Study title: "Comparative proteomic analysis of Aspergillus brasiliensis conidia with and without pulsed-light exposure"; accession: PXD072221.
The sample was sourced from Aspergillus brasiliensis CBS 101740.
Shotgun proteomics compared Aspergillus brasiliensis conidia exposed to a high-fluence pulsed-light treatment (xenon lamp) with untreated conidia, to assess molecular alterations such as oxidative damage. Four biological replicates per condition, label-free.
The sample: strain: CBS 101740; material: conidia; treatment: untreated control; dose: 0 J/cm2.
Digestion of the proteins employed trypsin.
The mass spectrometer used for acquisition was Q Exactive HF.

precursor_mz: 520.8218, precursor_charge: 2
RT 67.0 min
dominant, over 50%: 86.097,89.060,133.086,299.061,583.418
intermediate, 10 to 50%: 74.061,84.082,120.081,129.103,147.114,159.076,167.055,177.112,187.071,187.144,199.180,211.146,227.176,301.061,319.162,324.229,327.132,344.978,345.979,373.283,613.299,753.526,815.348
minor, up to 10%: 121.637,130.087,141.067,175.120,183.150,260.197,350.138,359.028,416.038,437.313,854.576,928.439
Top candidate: DATGIPILIK
Match confidence: confident, 99%
Mods: none | Molecular formula: C48H85N11O14 | Share of listed intensity explained: 42% | Bond coverage: 6 of 9
Assigned peaks: 74.06 immonium T | 84.08 immonium K-NH3 | 86.10 immonium L/I | 129.10 y1-H2O | 130.09 y1-NH3 | 147.11 y1 | 159.08 a2 | 187.07 b2 | 260.20 y2 | 324.23 int. IPI | 327.13 b4-H2O | 373.28 y3 | 437.31 int. IPIL | 583.42 y5 | 753.53 y7 | 854.58 y8